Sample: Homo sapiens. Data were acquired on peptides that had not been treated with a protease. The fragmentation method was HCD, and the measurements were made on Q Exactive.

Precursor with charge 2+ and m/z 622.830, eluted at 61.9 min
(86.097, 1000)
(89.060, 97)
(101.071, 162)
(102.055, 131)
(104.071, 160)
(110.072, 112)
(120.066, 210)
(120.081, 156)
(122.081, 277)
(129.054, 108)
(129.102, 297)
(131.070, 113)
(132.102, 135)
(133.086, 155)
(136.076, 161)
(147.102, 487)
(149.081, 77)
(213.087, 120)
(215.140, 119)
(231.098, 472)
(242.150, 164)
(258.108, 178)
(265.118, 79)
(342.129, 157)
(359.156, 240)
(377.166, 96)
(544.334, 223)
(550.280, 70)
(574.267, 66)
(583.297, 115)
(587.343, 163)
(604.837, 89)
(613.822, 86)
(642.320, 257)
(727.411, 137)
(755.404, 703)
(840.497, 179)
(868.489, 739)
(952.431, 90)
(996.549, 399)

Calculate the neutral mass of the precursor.
Neutral mass: 1243.645 Da; formula: (m/z − 1.00728) × 2.

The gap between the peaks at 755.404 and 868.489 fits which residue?
A difference of 113.085 is observed; it matches leucine or isoleucine (L/I), residue mass 113.084.

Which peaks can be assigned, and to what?
120.066,y1+
377.166,y3+
642.320,b5+
755.404,b6+
868.489,b7+
996.549,b8+
102.055,y1-H2O+
231.098,y2-H2O+
359.156,y3-H2O+
727.411,a6+
840.497,a7+
613.822,precursor-H2O++
242.150,int. IQ
258.108,int. QE
86.097,immonium L/I
101.071,immonium Q

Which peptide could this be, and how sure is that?
RELENIIQET (confident)